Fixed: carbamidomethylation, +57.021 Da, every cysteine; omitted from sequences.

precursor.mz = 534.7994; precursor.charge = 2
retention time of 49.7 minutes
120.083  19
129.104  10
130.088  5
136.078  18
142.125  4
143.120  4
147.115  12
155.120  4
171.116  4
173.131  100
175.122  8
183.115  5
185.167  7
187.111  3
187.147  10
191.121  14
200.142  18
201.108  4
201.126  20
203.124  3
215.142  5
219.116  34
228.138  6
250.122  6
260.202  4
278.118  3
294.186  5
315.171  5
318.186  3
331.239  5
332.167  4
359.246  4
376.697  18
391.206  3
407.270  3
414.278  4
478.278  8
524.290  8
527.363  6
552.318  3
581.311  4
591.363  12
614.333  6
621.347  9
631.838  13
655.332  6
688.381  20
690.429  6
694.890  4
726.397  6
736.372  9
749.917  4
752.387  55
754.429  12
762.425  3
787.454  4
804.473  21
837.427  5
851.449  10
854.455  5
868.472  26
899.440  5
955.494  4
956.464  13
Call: SLNYLM(ox)ALK [0.99]
Elemental formula: C48H81N11O14S; Calculated mass: 1067.5685 Da; Backbone bonds with an ion: 7 of 8; Order not fixed by the main ion series: S1-L2
Peak annotations: 129.10 [y1-18] | 130.09 [y1-17] | 136.08 [Y immonium] | 147.12 [y1] | 173.13 [a2] | 183.12 [b2-18] | 201.13 [b2] | 260.20 [y2] | 315.17 [b3] | 331.24 [y3] | 332.17 [internal-LM(ox)A] | 391.21 [internal-LNY] | 414.28 [y4-64] | 478.28 [y4] | 527.36 [y5-64] | 591.36 [y5] | 690.43 [y6-64] | 754.43 [y6] | 804.47 [y7-64] | 851.45 [y7-17] | 868.47 [y7]
Probable co-eluting peptide: LGYDFDIAR/2 at m/z 535.28, with 171.12 [b2] | 175.12 [y1] | 359.25 [y3] | 621.35 [y5] | 736.37 [y6] | 899.44 [y7] | 956.46 [y8]

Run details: Recorded for this sample: material: bacterial cells; medium: meat simulation medium; time: exponential growth phase. The proteins underwent trypsin digestion. Fragmentation was carried out by HCD, with Q Exactive HF-X as the instrument.